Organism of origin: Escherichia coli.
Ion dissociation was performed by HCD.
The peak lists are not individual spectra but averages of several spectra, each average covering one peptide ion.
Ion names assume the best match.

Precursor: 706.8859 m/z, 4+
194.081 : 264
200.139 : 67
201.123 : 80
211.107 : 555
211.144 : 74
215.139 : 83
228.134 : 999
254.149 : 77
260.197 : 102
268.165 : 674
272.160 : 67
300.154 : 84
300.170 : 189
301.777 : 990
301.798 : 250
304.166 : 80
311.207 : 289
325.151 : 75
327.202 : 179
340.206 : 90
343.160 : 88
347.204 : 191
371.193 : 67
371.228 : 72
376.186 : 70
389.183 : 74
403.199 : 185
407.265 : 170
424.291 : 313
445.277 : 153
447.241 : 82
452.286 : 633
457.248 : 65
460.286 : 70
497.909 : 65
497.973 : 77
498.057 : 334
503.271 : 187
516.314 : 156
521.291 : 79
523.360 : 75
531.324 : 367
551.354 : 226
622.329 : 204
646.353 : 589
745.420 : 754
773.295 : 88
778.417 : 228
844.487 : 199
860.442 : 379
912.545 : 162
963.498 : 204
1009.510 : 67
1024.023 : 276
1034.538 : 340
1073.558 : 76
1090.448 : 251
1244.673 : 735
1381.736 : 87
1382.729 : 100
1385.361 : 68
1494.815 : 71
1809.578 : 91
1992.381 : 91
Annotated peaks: a2 200.14; b2-NH3 211.11; b2 228.13; int. PGL 268.17; int. VNL 327.20; int. VGDA 343.16; int. PGLAL 452.29; int. PGLALV 551.35; y5 622.33; y7 778.42; y9 963.50; y10 1034.54; y21^2 1073.56; y12 1244.67; y13 1381.74; y13 13C 1382.73; y14 1494.82
Peptide call: VQPGLALVGDAAHTIHPLAGQGVNLGYR
Probability correct: 90%
Formula: C126H202N38O36
Theoretical neutral mass: 2823.5144 Da
Share of listed intensity explained: 39%
Backbone bonds with an ion: 9 of 27
Source protein: 3-demethoxyubiquinol 3-hydroxylase (ubiF, P75728)
Residues: 279-306
Organism: Escherichia coli
Stretches of unproven order: V1-Q2, P3-L7, V8-T14, P17-L18, G20-Q21, G22-V23, N24-R28